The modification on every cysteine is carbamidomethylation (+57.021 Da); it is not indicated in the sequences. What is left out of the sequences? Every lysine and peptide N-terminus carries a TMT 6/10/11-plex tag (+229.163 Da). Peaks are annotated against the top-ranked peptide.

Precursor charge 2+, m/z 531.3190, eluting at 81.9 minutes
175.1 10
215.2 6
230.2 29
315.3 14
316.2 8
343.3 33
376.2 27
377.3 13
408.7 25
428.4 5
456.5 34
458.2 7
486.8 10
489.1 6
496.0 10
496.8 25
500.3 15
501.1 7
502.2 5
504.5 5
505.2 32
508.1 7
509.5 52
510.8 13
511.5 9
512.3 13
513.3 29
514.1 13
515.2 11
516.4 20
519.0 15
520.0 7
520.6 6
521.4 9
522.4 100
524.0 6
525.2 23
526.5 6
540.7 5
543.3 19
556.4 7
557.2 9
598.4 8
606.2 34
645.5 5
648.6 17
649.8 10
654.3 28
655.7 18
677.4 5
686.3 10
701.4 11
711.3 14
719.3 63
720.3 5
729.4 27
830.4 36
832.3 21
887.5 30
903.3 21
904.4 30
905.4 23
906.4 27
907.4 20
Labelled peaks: 175.1 (y(1)), 606.2 (y(5)), 719.3 (y(6)), 343.3 (b(1)), 456.5 (b(2)), 543.3 (b(3)), 729.4 (b(4)), 830.4 (b(5)), 887.5 (b(6)), 215.2 (y(2)-17), 711.3 (b(4)-18), 315.3 (a(1)), 428.4 (a(2)), 701.4 (y(6)-18 or a(4)), 522.4 (p-18^2), 720.3 (y(6) isotope)
Matches: {"LISWTGR": "very high"}
Chemical formula: C46[13C]4H81N12[15N]O12; Matched intensity: 38%; Backbone bonds with an ion: 6 of 6; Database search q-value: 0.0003; Protein match: Bridge-like lipid transfer protein family member 1 (Bltp1, A2AAE1); Protein positions: 4935-4941; Species: Mus musculus; Precursor neutral mass: 1060.623 Da

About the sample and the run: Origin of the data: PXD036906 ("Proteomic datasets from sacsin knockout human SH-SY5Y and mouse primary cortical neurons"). The sample was obtained from Mus musculus. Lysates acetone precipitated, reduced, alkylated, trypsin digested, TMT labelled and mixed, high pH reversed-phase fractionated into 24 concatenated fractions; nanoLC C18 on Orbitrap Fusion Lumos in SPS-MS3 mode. Digestion enzyme: trypsin. Fragmentation type: CID. Fragment masses are of low resolution, good to about 0.5 m/z.